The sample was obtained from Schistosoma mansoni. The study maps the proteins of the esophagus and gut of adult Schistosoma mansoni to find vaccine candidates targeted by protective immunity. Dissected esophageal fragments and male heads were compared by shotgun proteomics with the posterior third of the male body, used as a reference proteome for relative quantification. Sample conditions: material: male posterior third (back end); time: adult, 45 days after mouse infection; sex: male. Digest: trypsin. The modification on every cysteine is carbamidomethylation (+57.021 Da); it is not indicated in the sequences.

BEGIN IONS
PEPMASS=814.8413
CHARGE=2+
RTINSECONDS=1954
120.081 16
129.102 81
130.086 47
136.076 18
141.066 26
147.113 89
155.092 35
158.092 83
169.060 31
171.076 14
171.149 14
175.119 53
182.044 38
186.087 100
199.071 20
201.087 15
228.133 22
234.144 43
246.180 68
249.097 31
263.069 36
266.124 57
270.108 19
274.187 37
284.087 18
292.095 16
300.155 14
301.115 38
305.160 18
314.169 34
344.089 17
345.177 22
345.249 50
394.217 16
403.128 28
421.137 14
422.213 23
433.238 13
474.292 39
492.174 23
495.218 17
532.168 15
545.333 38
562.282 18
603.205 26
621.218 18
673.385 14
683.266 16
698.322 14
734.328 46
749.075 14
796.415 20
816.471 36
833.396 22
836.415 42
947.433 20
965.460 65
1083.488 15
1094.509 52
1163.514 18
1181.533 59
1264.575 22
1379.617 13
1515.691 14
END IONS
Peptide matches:
1. NADM[+15.9949]SEEM[+31.9898]QAEVVK: 90%
PTMs: oxidation on M4 and dioxidation on M8
Calculated mass: 1627.6706 Da
Precursor error: -1.5 ppm
Backbone bonds with an ion: 12 of 13
Residues the ladder does not order: N1-A2
Labelled peaks: 129.102 [y1-H2O], 130.086 [y1-NH3], 147.113 [y1], 158.092 [a2], 169.060 [b2-NH3], 186.087 [b2], 201.087 [internal AE], 246.180 [y2], 263.069 [internal DM[+15.9949]], 284.087 [b3-NH3], 292.095 [internal M[+31.9898]Q], 300.155 [internal AEV], 301.115 [b3], 345.249 [y3], 403.128 [internal EM[+31.9898]Q-H2O], 421.137 [internal EM[+31.9898]Q], 474.292 [y4], 492.174 [internal EM[+31.9898]QA], 545.333 [y5], 673.385 [y6], 836.415 [y7], 965.460 [y8], 1094.509 [y9], 1163.514 [y10-H2O], 1181.533 [y10], 1264.575 [y11-CH4SO]